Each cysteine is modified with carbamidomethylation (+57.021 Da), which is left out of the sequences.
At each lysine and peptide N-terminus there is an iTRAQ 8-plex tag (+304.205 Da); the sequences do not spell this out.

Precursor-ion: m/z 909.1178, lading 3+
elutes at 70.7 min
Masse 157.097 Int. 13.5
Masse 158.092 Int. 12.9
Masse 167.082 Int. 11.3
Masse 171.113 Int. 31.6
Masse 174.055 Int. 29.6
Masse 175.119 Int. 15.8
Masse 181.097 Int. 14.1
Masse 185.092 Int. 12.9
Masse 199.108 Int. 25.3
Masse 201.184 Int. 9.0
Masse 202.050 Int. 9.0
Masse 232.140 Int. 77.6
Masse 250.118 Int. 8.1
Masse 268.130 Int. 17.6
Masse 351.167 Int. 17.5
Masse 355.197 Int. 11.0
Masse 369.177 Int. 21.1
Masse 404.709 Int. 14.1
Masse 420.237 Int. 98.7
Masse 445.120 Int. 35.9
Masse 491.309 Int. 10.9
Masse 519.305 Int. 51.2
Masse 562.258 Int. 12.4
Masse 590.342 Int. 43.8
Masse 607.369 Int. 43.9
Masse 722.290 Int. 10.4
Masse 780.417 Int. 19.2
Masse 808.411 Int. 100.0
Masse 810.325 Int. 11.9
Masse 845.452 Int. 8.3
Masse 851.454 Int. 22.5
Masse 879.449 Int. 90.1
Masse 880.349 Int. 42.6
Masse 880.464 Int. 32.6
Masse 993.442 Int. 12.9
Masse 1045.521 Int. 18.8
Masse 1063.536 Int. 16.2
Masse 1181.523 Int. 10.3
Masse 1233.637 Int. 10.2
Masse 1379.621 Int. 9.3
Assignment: DVAW[Dioxidation]APSIGLPTSTIASCSQDGR
Match confidence: 0.90
Modifications: dioxidation on W4
Calculated monoisotopic mass: 2724.3332 Da
Bond coverage: 15 of 22
Protein match: Protein SEC13 homolog (Sec13, Q5XFW8)
Residues: 217-239
Residues whose order the peaks leave open: P6-S7, I8-G9, P11-T12, S13-T14, A16-S17, S19-D21
Explained peaks: int(PS-CO) at 157.10 | y1-NH3 at 158.09 | int(PS-H2O) at 167.08 | int(VA) at 171.11 | y1 at 175.12 | int(PT-H2O) at 181.10 | int(PS) at 185.09 | int(PT) at 199.11 | y2 at 232.14 | int(PSIG) at 355.20 | b1 at 420.24 | a2 at 491.31 | b2 at 519.31 | y5 at 562.26 | b3 at 590.34 | y6 at 722.29 | a4 at 780.42 | b4 at 808.41 | a5 at 851.45 | b5 at 879.45 | y8 at 880.35 | b5+i at 880.46 | y9 at 993.44 | b7-H2O at 1045.52 | b7 at 1063.54 | y11 at 1181.52 | b9 at 1233.64 | y13 at 1379.62

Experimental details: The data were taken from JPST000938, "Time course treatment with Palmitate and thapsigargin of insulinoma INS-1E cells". Species sampled: Rattus rattus. Recorded for this sample: material: INS-1E insulinoma cells; strain: INS-1E. Protease: trypsin. Fragmentation: HCD; instrument: LTQ Orbitrap Velos.